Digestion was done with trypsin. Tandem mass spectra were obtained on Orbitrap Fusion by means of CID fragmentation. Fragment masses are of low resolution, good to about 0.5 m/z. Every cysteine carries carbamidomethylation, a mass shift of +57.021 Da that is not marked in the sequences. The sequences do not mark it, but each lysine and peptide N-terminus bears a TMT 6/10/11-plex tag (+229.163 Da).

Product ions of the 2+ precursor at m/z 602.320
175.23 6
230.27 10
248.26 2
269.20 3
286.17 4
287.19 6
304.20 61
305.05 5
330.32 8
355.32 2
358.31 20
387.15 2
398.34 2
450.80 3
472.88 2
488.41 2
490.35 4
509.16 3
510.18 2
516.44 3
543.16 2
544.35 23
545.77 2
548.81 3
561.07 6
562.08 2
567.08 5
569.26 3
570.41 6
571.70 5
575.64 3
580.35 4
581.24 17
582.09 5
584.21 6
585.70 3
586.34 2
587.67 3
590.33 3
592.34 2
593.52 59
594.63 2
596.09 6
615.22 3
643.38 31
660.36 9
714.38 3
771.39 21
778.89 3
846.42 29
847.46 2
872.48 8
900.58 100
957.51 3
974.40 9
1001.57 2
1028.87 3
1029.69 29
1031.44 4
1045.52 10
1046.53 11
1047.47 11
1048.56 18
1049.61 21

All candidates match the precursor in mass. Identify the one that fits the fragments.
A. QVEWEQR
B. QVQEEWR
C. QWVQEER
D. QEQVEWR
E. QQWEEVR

C. Tally of matched b and y ions: 5 for A, 7 for B, 12 for C, 7 for D and 4 for E.

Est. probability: 99%
Assigned peaks:
m/z 175.23: y1
m/z 304.20: y2
m/z 660.36: y5
m/z 846.42: y6
m/z 358.31: b1
m/z 544.35: b2
m/z 643.38: b3
m/z 771.39: b4
m/z 900.58: b5
m/z 1029.69: b6
m/z 286.17: y2-H2O
m/z 287.19: y2-NH3
m/z 330.32: a1
m/z 516.44: a2
m/z 872.48: a5
m/z 1001.57: a6
m/z 593.52: precursor-H2O++
m/z 847.46: y6 M+1